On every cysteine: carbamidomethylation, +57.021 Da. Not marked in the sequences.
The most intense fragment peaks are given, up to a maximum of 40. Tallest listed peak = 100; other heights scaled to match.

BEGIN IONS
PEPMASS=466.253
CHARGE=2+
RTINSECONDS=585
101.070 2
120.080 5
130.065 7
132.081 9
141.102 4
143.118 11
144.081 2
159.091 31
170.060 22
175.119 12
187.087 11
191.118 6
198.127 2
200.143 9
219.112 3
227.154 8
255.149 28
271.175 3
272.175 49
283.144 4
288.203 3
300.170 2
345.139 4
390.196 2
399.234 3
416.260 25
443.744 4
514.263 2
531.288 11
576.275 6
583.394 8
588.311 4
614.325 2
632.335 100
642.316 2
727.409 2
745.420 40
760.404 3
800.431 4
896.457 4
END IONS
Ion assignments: {"y1+ +R": 175.119, "y2+ +L": 288.203, "y3+ +Q": 416.260, "y4+ +D": 531.288, "y5+ +T": 632.335, "y6+ +I": 745.420, "b2+ +WI": 300.170, "y2-NH3+": 271.175, "y3-NH3+": 399.234, "y4-NH3+": 514.263, "y5-H2O+": 614.325, "y6-H2O+": 727.409, "a2+": 272.175, "internal-TDQ": 345.139, "immonium Q": 101.070, "immonium W": 159.091}
Likeliest peptide: WITDQLR, almost certain
Modified residues: none
Share of listed intensity explained: 63%
Bond coverage: 6 of 6
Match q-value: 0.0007
Measured neutral mass: 930.491 Da
Stretches of unproven order: none

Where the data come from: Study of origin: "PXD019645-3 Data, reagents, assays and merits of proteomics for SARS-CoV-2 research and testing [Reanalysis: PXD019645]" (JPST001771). Sample details: material: cells. The proteins had been digested by trypsin. Tandem mass spectra were obtained on Orbitrap Fusion Lumos.